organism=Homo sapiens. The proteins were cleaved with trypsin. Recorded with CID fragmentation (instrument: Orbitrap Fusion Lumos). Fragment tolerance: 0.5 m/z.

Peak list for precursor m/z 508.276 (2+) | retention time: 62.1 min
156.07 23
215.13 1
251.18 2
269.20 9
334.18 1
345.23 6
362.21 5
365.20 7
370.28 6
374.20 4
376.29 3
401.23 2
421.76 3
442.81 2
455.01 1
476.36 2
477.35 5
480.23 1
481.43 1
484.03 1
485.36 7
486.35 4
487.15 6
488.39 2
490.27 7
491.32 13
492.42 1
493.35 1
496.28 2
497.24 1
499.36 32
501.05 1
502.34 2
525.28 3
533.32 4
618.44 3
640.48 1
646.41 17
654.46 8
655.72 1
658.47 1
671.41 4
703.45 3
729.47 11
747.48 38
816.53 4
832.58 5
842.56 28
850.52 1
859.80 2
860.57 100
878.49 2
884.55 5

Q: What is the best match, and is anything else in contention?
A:
1. [+229.1629]-DMGITLH (confidence 99%)

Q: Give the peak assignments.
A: [(156.07, "y1"), (251.18, "y2-H2O"), (269.20, "y2"), (345.23, "b1"), (370.28, "y3"), (476.36, "b2"), (499.36, "parent-H2O^2+"), (533.32, "b3"), (618.44, "a4"), (646.41, "b4"), (671.41, "y6"), (729.47, "b5-H2O"), (747.48, "b5"), (832.58, "a6"), (842.56, "b6-H2O"), (860.57, "b6")]

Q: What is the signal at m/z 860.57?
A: What appears at m/z 860.57 is b6, namely the first 6 residues (DMGITL), charge 1+.

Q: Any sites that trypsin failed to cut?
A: There are none.